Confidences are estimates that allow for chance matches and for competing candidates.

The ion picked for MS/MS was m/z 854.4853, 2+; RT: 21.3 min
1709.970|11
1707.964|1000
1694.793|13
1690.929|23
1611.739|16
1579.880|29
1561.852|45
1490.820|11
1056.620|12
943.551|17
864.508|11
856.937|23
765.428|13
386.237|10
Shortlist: {"KKEEHIVLESSPLAK": "fairly high, 90%"}
Formula: C76H130N20O24; Monoisotopic mass: 1706.9567 Da; Error: -0.4 ppm; Residues whose order the peaks leave open: K2-E3, E4-H5, L8-L13
Assignments: 943.551: y9; 1056.620: y10; 1579.880: y14; 386.237: b3; 765.428: b6; 864.508: b7; 1490.820: b13; 1561.852: b14; 1707.964: precursor

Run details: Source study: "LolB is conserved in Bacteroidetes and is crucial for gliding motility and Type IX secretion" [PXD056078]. Biological source: Flavobacterium johnsoniae. Peptides were generated by digestion with trypsin. Acquired on timsTOF Pro.